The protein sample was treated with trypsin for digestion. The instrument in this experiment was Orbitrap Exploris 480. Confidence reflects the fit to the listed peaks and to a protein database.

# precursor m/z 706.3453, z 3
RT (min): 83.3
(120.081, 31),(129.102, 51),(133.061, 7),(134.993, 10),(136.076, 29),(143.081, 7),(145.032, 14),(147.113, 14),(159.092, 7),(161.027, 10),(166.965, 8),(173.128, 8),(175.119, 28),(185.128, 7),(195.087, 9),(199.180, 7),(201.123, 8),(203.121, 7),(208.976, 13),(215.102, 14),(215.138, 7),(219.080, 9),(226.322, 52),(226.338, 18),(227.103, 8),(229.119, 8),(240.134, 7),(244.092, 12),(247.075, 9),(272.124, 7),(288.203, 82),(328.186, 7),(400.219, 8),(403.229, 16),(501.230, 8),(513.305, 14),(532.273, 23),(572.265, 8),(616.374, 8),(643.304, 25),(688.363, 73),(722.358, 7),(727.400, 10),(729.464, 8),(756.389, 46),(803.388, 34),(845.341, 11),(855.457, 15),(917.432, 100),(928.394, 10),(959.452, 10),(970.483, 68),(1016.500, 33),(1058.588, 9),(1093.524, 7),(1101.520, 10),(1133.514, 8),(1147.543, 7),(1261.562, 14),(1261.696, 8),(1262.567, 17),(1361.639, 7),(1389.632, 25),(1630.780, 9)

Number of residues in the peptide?
Its length is 19 residues.

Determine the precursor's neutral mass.
From (m/z − 1.00728) × 3 we get 2116.014 Da.

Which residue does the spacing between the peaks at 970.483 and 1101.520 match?
Delta = 131.037; match: methionine (M) (residue mass 131.040).

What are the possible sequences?
DQKEAALVDMVNDGVEDLR (0.99)

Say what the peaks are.
143.081 internal AA, 175.119 y1, 185.128 internal AL, 201.123 internal VE-CO, 215.102 internal VD, 219.080 internal DM-CO, 229.119 internal VE, 244.092 b2, 247.075 internal DM, 272.124 internal EAA, 288.203 y2, 328.186 internal LVD, 400.219 internal KEAA, 403.229 y3, 501.230 b4, 532.273 y4, 572.265 b5, 643.304 b6, 688.363 y6, 756.389 b7, 803.388 y7, 855.457 b8, 917.432 y8, 970.483 b9, 1016.500 y9, 1101.520 b10, 1147.543 y10, 1262.567 y11, 1361.639 y12

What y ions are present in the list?
y1, y2, y3, y4, y6, y7, y8, y9, y10, y11 and y12.

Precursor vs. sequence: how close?
Compared with the calculated m/z (706.3442), the error amounts to +1.6 ppm.

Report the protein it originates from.
Glutathione S-transferase P (Gstp1, P04906), residues 83 to 101 (other genes whose proteins hold it: 1).

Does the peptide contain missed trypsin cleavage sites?
Missed sites: 1, after K3.